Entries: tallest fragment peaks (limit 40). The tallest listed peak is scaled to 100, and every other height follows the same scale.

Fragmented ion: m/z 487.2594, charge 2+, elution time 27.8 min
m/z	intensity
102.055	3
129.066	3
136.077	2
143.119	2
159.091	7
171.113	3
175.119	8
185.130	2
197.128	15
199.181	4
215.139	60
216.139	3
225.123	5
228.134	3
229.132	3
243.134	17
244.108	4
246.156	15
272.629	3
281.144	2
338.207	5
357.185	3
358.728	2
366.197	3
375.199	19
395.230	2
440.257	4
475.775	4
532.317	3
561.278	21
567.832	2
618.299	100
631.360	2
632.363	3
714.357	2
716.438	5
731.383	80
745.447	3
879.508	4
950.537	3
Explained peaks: y1 +R = 175.119 | y2 +A = 246.156 | y3 +E = 375.199 | y4 +W = 561.278 | y4(2+) = 281.144 | y5 +G = 618.299 | y6 +L = 731.383 | y6(2+) = 366.197 | b2 +EI = 243.134 | y2-NH3 = 229.132 | y3-H2O = 357.185 | y4-NH3(2+) = 272.629 | y6-NH3 = 714.357 | b2-H2O = 225.123 | b3-H2O = 338.207 | b4-H2O = 395.230 | a1 = 102.055 | a2 = 215.139 | internal LG-CO = 143.119 | internal LG = 171.113 | internal GW = 244.108 | W immonium = 159.091
Peptide call: EILGWEAR, probability 0.99
PTMs: none
Monoisotopic mass: 972.5029 Da
Mass error: +1.4 ppm
Backbone bonds with an ion: 6 of 7
Species: Akkermansia muciniphila
Measured neutral mass: 972.504 Da
Order not fixed by the main ion series: E1-I2

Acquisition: Material from Akkermansia muciniphila ATCC BAA-835 was analysed. The sample: strain: MucT (ATCC BAA-835); material: cells; medium: basal medium; treatment: vehicle control; time: 12 h. Protease used: trypsin. The measurements used Orbitrap Exploris 480 as the mass spectrometer and HCD for fragmentation.